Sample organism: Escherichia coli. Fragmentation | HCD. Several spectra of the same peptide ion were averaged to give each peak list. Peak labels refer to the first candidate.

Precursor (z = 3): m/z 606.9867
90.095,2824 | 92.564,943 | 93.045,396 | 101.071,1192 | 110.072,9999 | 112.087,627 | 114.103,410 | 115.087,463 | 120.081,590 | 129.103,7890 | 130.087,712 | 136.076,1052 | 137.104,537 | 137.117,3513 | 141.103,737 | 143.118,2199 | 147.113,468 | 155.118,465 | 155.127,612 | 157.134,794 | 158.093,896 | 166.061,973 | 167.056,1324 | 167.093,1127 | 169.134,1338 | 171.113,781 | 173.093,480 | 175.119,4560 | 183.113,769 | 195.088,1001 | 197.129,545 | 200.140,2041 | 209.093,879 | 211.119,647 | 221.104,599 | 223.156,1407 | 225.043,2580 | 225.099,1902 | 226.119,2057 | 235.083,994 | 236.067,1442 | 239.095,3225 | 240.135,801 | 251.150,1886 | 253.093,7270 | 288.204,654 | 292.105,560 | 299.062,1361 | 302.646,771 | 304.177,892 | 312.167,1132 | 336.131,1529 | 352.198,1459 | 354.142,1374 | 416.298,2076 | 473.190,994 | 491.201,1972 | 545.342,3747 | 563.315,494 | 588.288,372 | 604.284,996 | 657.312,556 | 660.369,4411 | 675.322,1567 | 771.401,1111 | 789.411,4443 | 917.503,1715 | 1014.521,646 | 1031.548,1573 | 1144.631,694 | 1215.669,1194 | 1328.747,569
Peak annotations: 175.12: y1 +R, 288.20: y2 +I, 416.30: y3 +K, 545.34: y4 +E, 660.37: y5 +D, 789.41: y6 +E, 917.50: y7 +K, 1031.55: y8 +N, 1144.63: y9 +L, 1215.67: y10 +A, 1328.75: y11 +L, 253.09: b2 +DH, 354.14: b3 +T, 491.20: b4 +H, 604.28: b5 +L, 302.65: b5++, 675.32: b6 +A, 158.09: y1-NH3, 200.14: y3-NH3++, 771.40: y6-H2O, 1014.52: y8-NH3, 235.08: b2-H2O, 336.13: b3-H2O, 473.19: b4-H2O, 657.31: b6-H2O, 225.10: a2, 223.16: internal HL-CO, 251.15: internal HL, 352.20: internal THL, 110.07: H immonium, 112.09: R-NH3 immonium
Top candidate: DHTHLALNKEDEKIR
Reliability: secure, 99%
Also possible: none in contention
PTMs: none
Explained intensity: 56%
Backbone bonds with an ion: 13 of 14
Protein match: Respiratory nitrate reductase 1 alpha chain (narG, P09152)
Species: Escherichia coli
Order not shown by the fragments: D1-H2